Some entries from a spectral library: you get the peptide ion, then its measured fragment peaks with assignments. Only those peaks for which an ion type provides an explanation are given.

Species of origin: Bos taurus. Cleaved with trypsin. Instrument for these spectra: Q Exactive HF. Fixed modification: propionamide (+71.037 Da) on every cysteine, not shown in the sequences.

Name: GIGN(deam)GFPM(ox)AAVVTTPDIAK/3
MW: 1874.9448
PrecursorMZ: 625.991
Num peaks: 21
129.102 13 y1-H2O
143.118 100 a2
147.113 14 y1
171.113 32 b2
201.124 11 y2-NH3
213.086 12 int(PD)
245.096 20 int(PM(ox))
316.132 16 int(PM(ox)A)
326.170 13 int(PDI)
387.169 19 int(PM(ox)AA)
486.238 9 int(PM(ox)AAV)
529.241 11 b6-H2O
543.312 55 y5
644.364 24 y6
665.355 21 y13(2+)
745.410 60 y7
844.487 41 y8
862.375 14 b9
933.407 10 b10
943.546 25 y9
1085.611 12 y11
Probability: 0.90